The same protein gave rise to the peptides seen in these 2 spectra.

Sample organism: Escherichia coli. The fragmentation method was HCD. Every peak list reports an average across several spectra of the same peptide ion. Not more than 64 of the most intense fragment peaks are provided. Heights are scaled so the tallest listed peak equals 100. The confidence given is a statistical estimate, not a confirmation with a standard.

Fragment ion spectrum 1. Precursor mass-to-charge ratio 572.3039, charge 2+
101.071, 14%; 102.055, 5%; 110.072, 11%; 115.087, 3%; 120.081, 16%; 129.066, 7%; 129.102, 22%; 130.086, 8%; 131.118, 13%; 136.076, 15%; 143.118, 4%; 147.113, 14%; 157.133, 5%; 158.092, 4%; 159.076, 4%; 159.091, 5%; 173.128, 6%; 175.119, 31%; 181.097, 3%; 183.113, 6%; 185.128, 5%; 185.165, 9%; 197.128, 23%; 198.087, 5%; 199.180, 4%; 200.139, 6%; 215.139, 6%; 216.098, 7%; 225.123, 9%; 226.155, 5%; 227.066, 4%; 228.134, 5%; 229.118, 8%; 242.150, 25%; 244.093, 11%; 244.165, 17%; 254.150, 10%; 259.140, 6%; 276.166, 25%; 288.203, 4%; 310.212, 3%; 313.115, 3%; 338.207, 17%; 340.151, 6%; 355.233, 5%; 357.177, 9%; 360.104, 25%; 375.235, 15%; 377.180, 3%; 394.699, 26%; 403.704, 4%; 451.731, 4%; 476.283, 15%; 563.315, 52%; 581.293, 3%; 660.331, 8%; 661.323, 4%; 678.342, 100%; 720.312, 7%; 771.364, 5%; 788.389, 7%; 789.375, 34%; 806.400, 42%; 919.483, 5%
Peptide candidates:
* E(pyro)ILQDSTVTR, probability 99%
Marked peaks: {"101.071": "imm(Q)", "158.092": "y1-NH3", "175.119": "y1", "197.128": "a2", "216.098": "internal QD-CO", "225.123": "b2", "242.150": "internal LQ", "244.093": "internal QD", "259.140": "y2-NH3", "276.166": "y2", "310.212": "a3", "338.207": "b3", "355.233": "internal ILQ", "357.177": "internal LQD", "375.235": "y3", "394.699": "y7-H2O(2+)", "403.704": "y7(2+)", "451.731": "y8-NH3(2+)", "476.283": "y4", "563.315": "y5", "581.293": "b5", "660.331": "y6-H2O", "661.323": "y6-H2O 13C", "678.342": "y6", "788.389": "y7-H2O", "789.375": "y7-NH3", "806.400": "y7", "919.483": "y8"}

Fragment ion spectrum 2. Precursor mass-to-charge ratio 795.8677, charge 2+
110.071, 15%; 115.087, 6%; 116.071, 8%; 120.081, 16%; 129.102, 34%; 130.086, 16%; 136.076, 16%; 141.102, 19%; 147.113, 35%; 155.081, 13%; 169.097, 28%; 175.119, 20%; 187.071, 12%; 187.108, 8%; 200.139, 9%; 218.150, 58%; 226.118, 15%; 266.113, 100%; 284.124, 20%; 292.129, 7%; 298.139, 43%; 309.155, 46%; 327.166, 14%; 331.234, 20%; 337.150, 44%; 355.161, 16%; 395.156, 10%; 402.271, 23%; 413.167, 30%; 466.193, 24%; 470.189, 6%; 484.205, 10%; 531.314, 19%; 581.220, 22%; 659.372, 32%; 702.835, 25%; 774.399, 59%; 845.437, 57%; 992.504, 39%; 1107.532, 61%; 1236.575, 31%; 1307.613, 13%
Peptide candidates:
* EGPAEDFAN(deam)QEAIAK, probability 99%
Marked peaks: {"120.081": "imm(F)", "129.102": "y1-H2O", "130.086": "y1-NH3", "141.102": "internal PA-CO", "147.113": "y1", "155.081": "internal GP", "169.097": "internal PA", "187.071": "b2", "200.139": "y2-H2O", "218.150": "y2", "226.118": "internal GPA", "266.113": "b3-H2O", "284.124": "b3", "298.139": "internal PAE", "327.166": "a4", "331.234": "y3", "337.150": "b4-H2O", "355.161": "b4", "402.271": "y4", "413.167": "internal PAED", "466.193": "b5-H2O", "484.205": "b5", "531.314": "y5", "581.220": "b6-H2O", "659.372": "y6", "702.835": "y13(2+)", "774.399": "y7", "845.437": "y8", "992.504": "y9", "1107.532": "y10", "1236.575": "y11", "1307.613": "y12"}

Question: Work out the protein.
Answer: Chaperone protein HtpG (htpG, P0A6Z3).

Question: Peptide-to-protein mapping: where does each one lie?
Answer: EILQDSTVTR (337-346), EGPAEDFANQEAIAK (384-398).

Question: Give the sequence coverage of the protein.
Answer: They cover 25 of 624 residues (4%).